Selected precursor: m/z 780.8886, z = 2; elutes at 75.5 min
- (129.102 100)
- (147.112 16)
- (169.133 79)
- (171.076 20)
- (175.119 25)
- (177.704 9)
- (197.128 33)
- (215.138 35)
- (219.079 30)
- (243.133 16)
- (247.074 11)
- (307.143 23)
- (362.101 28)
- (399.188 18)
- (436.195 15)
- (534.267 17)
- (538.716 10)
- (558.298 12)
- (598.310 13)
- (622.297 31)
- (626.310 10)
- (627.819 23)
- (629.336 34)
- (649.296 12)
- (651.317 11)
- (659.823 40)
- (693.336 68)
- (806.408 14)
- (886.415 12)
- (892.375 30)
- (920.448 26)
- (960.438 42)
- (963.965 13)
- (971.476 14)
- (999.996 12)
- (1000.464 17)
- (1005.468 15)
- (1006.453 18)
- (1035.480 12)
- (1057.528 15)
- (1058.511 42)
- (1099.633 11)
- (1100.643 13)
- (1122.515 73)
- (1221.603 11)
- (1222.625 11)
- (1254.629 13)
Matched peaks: 175.119 (y1), 436.195 (y3), 622.297 (y5), 693.336 (y6), 806.408 (y7), 920.448 (y8), 1035.480 (y9), 1122.515 (y10), 1221.603 (y11), 659.823 (y12++), 243.133 (b2), 558.298 (y5-CH4SO), 629.336 (y6-CH4SO), 627.819 (y12-CH4SO++), 651.317 (y12-NH3++), 215.138 (a2), 399.188 (PVSD internal), 626.310 (PVSDNI internal)
Suggested sequence: ELPVSDNIASVNM[+15.9949]R
Assignment confidence: secure, 99%
Next best: n/a
Mods: oxidation on M13
Formula: C64H109N19O24S
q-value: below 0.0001
Taxon: Bacillus atrophaeus
Neutral mass: 1559.763 Da

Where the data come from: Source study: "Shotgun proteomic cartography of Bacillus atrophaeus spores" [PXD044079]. organism=Bacillus atrophaeus ATCC 9372. Conditions of this sample: strain: ATCC 9372; material: spores; extract: SDS-PAGE single band, trypsin digest. Digestion: trypsin. The experiment used Q Exactive HF as its mass spectrometer.